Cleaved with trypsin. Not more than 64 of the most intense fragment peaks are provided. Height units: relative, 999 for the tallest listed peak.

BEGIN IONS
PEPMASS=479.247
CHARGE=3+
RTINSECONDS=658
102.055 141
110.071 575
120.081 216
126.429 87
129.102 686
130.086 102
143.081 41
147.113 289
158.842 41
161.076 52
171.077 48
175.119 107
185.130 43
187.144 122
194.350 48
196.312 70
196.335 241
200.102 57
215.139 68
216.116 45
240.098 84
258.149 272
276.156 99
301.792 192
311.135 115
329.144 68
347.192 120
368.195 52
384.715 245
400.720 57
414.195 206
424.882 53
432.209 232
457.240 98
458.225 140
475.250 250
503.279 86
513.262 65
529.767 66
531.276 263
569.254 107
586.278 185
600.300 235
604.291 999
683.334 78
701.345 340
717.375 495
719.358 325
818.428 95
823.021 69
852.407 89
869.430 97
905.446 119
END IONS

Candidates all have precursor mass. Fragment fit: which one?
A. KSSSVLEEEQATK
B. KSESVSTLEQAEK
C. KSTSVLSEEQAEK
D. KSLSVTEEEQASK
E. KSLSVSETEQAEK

(B)

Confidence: 0.99
Interpreted peaks: immonium E (102.06), y1-H2O (129.10), y1-NH3 (130.09), y1 (147.11), internal TL-CO (187.14), internal QA (200.10), internal TL (215.14), y2 (276.16), internal EQA-H2O (311.14), internal EQA (329.14), y3 (347.19), b4-H2O (414.20), b4 (432.21), y4-H2O (457.24), y4-NH3 (458.23), y4 (475.25), a5 (503.28), b5-H2O (513.26), b5 (531.28), y5-H2O (586.28), b6-H2O (600.30), y5 (604.29), b7-H2O (701.35), y6 (717.38), b7 (719.36), y7 (818.43), y8 (905.45)